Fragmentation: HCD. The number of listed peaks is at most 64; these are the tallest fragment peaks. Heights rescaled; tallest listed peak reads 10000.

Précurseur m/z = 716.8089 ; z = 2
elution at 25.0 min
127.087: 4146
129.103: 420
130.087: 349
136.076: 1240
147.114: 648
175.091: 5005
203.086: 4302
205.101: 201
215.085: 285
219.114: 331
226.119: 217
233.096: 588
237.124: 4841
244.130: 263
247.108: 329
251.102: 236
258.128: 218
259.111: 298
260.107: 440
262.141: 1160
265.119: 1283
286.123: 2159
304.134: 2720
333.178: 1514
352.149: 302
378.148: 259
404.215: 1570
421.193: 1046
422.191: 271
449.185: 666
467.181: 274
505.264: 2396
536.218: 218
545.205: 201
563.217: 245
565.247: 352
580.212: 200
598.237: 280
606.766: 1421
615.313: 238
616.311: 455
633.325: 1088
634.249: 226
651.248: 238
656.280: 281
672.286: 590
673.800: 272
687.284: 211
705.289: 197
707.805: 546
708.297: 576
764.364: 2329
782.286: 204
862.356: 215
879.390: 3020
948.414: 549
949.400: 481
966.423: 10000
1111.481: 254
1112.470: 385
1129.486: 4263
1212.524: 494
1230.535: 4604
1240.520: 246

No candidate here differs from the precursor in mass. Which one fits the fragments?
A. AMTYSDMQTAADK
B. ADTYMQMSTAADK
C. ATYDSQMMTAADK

(A)
Counting the matched b and y ions gives 14 for A, 5 for B and 5 for C.

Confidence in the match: confident
Peaks accounted for: 129.103 is y_1-H2O | 130.087 is y_1-NH3 | 136.076 is imm Y | 147.114 is y_1 | 175.091 is a_2 | 203.086 is b_2 | 205.101 is internal MT-CO | 215.085 is internal MT-H2O | 233.096 is internal MT | 237.124 is internal TY-CO | 244.130 is y_2-H2O | 247.108 is internal TY-H2O | 251.102 is internal YS | 260.107 is internal MQ | 262.141 is y_2 | 265.119 is internal TY | 286.123 is b_3-H2O | 304.134 is b_3 | 333.178 is y_3 | 352.149 is internal TYS | 404.215 is y_4 | 449.185 is b_4-H2O | 467.181 is internal TYSD | 505.264 is y_5 | 536.218 is b_5-H2O | 565.247 is y_10++ | 606.766 is y_11-H2O++ | 615.313 is y_6-H2O | 633.325 is y_6 | 651.248 is b_6-H2O | 672.286 is y_12-H2O++ | 707.805 is p-H2O++ | 708.297 is p-NH3++ | 764.364 is y_7 | 782.286 is b_7-H2O | 862.356 is y_8-NH3 | 879.390 is y_8 | 948.414 is y_9-H2O | 949.400 is y_9-NH3 | 966.423 is y_9 | 1111.481 is y_10-H2O | 1112.470 is y_10-NH3 | 1129.486 is y_10 | 1212.524 is y_11-H2O | 1230.535 is y_11